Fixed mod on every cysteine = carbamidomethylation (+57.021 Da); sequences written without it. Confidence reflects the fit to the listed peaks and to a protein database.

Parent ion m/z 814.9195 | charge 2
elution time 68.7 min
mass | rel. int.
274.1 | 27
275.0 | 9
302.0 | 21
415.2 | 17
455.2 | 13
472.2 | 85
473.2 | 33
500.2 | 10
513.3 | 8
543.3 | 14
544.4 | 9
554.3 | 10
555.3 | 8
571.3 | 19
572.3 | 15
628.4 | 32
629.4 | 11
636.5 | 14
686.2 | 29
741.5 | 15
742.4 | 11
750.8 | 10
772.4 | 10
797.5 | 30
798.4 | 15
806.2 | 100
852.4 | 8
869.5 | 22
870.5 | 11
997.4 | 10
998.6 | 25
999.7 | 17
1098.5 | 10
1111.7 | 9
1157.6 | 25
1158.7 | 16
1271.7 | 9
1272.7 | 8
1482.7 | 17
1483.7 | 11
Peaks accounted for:
ion	m/z
y4	472.2
y5	628.4
y6	741.5
y7	869.5
y8	998.6
y9	1111.7
y10	1271.7
y10++	636.5
y11++	686.2
b9	1157.6
b12	1482.7
y4-NH3	455.2
y7-NH3	852.4
b4-H2O	500.2
parent-H2O++	806.2
y4 isotope	473.2
y5 isotope	629.4
y7 isotope	870.5
y8 isotope	999.7
b9 isotope	1158.7
y10 isotope	1272.7
b12 isotope	1483.7
Shortlist:
1) EEVCLEQIRPLDK, probability 99%
Molecular formula: C69H117N19O24S; Calculated monoisotopic mass: 1627.8240 Da; Mass error: +0.3 ppm; Backbone bonds with an ion: 9 of 12; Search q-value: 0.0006; Source protein: Putative YhdH/YhfP family quinone oxidoreductase (HNR31_003461, A0A7V9Z9U3); Location: 202-214; Species: Thermaerobacillus caldiproteolyticus; Neutral mass: 1627.824 Da

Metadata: The analysed material came from Thermaerobacillus caldiproteolyticus. Conditions of this sample: strain: 1A02591; material: culture supernatant (secretome); medium: casein medium (0.3% casein, 0.2% yeast extract, artificial seawater, pH 7.5); time: 12 h growth at 55°C; extract: TCA/acetone precipitated proteins, trypsin digest; genome: JAEILW000000000. The digesting enzyme was trypsin. Fragment spectra were generated by CID and measured on LTQ Orbitrap Elite. Fragment masses are of low resolution, good to about 0.5 m/z.